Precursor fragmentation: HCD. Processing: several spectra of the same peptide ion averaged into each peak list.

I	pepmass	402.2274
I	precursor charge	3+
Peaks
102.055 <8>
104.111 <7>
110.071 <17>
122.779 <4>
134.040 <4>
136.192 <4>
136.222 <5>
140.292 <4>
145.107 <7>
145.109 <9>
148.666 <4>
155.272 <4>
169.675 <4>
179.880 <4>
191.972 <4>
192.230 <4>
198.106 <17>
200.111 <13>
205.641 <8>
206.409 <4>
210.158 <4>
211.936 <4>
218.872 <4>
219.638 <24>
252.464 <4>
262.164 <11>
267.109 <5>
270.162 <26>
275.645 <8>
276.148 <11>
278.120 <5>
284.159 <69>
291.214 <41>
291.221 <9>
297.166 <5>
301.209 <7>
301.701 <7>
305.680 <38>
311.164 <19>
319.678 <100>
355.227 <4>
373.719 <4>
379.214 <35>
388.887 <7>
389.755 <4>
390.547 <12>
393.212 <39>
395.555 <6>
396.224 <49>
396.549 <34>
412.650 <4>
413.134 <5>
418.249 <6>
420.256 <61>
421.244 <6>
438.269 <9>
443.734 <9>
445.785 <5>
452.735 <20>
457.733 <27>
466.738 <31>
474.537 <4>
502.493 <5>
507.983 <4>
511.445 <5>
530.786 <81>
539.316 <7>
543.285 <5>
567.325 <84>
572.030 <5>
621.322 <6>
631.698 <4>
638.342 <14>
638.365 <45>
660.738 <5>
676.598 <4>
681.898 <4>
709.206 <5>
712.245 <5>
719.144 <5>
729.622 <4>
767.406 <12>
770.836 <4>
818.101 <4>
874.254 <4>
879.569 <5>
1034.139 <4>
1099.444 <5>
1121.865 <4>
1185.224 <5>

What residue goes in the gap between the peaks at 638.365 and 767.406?
They sit 129.041 apart, and that matches glutamate (E) (residue mass 129.043).

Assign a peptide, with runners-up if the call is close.
  [iTRAQ4plex]-RHEAFEK[iTRAQ4plex] (confident, 98%)

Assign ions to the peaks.
| m/z | ion |
|---|---|
| 102.055 | imm E |
| 110.071 | imm H |
| 145.109 | cleaved tag |
| 219.638 | b2^2 |
| 267.109 | internal HE |
| 275.645 | b3-NH3^2 |
| 284.159 | b3^2 |
| 291.214 | y1 |
| 301.209 | b1 |
| 311.164 | b4-NH3^2 |
| 319.678 | b4^2 |
| 393.212 | b5^2 |
| 396.224 | prec-H2O^3 |
| 396.549 | prec-NH3^3 |
| 420.256 | y2 |
| 421.244 | b2-NH3 |
| 438.269 | b2 |
| 443.734 | y6-H2O^2 |
| 452.735 | y6^2 |
| 457.733 | b6^2 |
| 539.316 | a3 |
| 621.322 | b4-NH3 |
| 638.342 | b4 |
| 638.365 | y4 |
| 767.406 | y5 |

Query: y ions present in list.
y1, y2, y4, y5 and y6.

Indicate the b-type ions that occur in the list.
b1, b2, b3, b4, b5 and b6.

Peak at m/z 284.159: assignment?
m/z 284.159 is due to b3^2, that is, the first 3 residues (RHE), charge 2+.